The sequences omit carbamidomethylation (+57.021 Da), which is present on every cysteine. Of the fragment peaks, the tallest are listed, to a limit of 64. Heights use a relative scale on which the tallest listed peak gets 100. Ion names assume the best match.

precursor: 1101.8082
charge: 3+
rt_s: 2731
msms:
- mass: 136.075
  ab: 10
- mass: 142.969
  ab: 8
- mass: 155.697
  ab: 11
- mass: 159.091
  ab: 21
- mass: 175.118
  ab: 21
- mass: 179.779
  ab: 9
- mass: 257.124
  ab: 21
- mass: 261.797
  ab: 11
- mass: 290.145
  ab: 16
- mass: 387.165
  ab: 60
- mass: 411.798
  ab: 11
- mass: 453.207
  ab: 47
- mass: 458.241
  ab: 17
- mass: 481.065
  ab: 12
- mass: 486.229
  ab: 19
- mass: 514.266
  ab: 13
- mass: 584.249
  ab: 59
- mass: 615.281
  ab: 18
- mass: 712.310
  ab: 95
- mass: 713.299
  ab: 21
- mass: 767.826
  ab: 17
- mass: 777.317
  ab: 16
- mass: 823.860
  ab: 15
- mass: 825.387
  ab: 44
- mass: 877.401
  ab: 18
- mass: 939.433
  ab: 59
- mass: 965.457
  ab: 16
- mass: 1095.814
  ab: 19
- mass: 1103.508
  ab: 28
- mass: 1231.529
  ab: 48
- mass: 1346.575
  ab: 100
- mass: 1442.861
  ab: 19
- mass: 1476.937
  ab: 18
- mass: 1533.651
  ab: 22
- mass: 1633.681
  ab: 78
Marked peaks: {"1346.575": "y10", "712.310": "y5", "1633.681": "y12", "387.165": "b3-NH3", "584.249": "y4", "939.433": "y7", "1231.529": "y9", "453.207": "y3", "825.387": "y6", "257.124": "b2", "159.091": "imm W", "175.118": "y1", "486.229": "b4-NH3", "1095.814": "precursor-NH3^3+", "615.281": "b5-NH3", "777.317": "b13-NH3^2+", "290.145": "y2", "136.075": "imm Y"}
Peptide matches:
#1 QQFVEYDKNSDDTVTWDEYNIQMYDR isolated at M+1 (0.85)
#2 something else (0.15)
PTMs: none
Chemical formula: C144H204N36O52S
Calculated mass: 3301.4146 Da
Protein's organism: Homo sapiens
Measured neutral mass: 3302.403 Da (M+1 peak)
Residues the ladder does not order: F3-V14, T15-W16, E18-Y19

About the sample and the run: In terms of species, the sample is from Homo sapiens. Digestion: trypsin. MS2 fragmentation method: HCD.